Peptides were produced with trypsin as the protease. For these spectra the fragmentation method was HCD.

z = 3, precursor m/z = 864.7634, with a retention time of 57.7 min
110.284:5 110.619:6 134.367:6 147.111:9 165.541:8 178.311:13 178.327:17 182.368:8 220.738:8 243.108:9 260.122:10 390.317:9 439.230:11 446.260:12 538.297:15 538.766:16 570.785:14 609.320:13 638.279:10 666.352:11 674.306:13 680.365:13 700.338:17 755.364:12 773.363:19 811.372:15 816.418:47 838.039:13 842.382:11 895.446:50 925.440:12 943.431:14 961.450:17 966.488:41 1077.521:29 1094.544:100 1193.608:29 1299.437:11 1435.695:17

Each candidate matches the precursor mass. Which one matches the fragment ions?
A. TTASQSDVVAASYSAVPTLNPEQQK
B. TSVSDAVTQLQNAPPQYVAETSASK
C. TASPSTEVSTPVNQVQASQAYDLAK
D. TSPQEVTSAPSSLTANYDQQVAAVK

Answer: C
b and y ions with a match: 1 for A, 1 for B, 14 for C and 1 for D.

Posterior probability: 99%
Fragment ions:
  147.11 y1
  243.11 internal-NQ
  260.12 b3
  439.23 y8-H2O²⁺
  446.26 y4
  538.30 internal-PVNQV
  538.77 y10-H2O²⁺
  609.32 y5
  666.35 internal-PVNQVQ
  674.31 b7
  680.37 y6
  755.36 b8-H2O
  773.36 b8
  816.42 y15²⁺
  842.38 b9-H2O
  895.45 y8
  943.43 b10-H2O
  961.45 b10
  966.49 y9
  1077.52 y10-NH3
  1094.54 y10
  1193.61 y11
  1435.70 y13